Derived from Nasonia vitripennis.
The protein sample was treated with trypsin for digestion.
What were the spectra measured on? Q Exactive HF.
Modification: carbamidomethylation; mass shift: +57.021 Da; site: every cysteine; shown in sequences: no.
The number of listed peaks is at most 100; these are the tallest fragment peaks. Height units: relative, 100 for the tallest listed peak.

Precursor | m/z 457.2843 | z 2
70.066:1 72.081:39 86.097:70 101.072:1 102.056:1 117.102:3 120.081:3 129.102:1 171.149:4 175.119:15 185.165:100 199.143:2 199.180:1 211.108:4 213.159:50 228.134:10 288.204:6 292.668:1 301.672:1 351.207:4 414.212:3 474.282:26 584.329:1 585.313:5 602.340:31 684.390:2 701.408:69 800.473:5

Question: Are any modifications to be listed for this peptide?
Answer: No reportable modification.

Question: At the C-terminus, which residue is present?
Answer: Arginine (R).

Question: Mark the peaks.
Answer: 72.081 imm(V) | 86.097 imm(L/I) | 101.072 imm(Q) | 171.149 internal-VV-28 | 175.119 y1 | 185.165 a2 | 199.143 internal-VV | 213.159 b2 | 228.134 internal-VQ | 288.204 y2 | 301.672 y4^2+ | 351.207 y5^2+ | 414.212 internal-VQW | 474.282 y3 | 584.329 y4-18 | 585.313 y4-17 | 602.340 y4 | 701.408 y5 | 800.473 y6

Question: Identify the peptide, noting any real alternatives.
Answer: LVVQWLR
Probability correct: 99%

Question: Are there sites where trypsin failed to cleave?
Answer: The peptide contains none.